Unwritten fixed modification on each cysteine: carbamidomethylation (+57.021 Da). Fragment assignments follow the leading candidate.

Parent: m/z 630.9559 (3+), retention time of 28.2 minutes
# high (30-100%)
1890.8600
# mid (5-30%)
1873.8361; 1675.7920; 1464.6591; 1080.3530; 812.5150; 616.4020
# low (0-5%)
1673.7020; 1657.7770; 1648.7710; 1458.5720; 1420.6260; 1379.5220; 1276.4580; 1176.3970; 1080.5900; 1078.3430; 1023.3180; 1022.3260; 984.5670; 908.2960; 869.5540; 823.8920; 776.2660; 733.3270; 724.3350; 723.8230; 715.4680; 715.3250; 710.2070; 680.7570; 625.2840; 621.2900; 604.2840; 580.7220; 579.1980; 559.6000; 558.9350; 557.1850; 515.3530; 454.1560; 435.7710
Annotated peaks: 515.35 = y5 | 616.40 = y6 | 715.47 = y7 | 812.52 = y8 | 869.55 = y9 | 984.57 = y10 | 1464.66 = y14 | 558.94 = y16+++ | 1022.33 = b9 | 1176.40 = b11 | 1673.70 = b16 | 1080.59 = y11-H2O | 723.82 = y14-H2O++ | 1657.78 = y16-NH3 | 1458.57 = b14-NH3 | 625.28 = precursor-NH3+++ | 1890.86 = precursor
Candidate sequences: {"SEPIPESNDGPVTVVVAK, carrying an iron(III) ion in place of three protons (+52.911 Da) at an undetermined site": "possible, 40%", "none of these": "possible, 60%"}

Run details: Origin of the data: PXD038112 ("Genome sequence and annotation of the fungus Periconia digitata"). Origin (species): Periconia digitata. Recorded for this sample: strain: Y3 (CNCM I-4278); material: mycelium. Digested with trypsin. Data were collected on timsTOF Pro.